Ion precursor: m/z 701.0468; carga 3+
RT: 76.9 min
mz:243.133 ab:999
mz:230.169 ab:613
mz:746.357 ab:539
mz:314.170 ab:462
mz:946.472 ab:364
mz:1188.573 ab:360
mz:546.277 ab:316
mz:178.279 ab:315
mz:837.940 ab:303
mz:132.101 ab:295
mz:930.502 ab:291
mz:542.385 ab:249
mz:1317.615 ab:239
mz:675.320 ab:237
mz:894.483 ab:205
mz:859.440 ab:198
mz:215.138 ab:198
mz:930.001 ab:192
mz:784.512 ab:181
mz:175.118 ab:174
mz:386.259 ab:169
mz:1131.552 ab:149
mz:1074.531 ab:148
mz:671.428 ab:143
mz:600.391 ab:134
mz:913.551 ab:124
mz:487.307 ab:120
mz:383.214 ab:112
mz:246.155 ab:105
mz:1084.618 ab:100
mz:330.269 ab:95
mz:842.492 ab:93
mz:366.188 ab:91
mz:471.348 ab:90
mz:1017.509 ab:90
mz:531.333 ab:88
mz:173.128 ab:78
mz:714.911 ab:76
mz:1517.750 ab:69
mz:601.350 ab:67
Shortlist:
- LEALK[TMT6plex]EGGGASLAEYHAR (99%)
Elemental formula: C89[13C]4H150N25[15N]O29
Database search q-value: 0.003
Precursor neutral mass: 2100.119 Da
Identified fragments:
175.118	y1
246.155	y2
383.214	y3
546.277	y4
675.320	y5
746.357	y6
859.440	y7
946.472	y8
1017.509	y9
1074.531	y10
1131.552	y11
1188.573	y12
1317.615	y13
837.940	y14^2
894.483	y15^2
930.001	y16^2
243.133	b2
314.170	b3
784.512	b5
913.551	b6
1084.618	b9
366.188	y3-NH3
215.138	a2
471.348	int LK[TMT6plex]
487.307	int K[TMT6plex]E
542.385	int ALK[TMT6plex]
600.391	int LK[TMT6plex]E
601.350	int K[TMT6plex]EGG
671.428	int EALK[TMT6plex]
230.169	cleaved tag
930.502	y16^2 isotope

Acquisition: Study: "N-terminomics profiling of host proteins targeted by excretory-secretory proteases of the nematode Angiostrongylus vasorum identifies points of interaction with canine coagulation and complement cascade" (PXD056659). The study covers Canis lupus familiaris and Angiostrongylus vasorum. The sample: material: serum; health: healthy; tmt channels: Angiostrongylus vasorum ESP-treated and PBS control, 5 dogs each; extract: post-polymer N-terminal peptides (TAILS). Protease used: trypsin. Instrument: Orbitrap Fusion Lumos, HCD.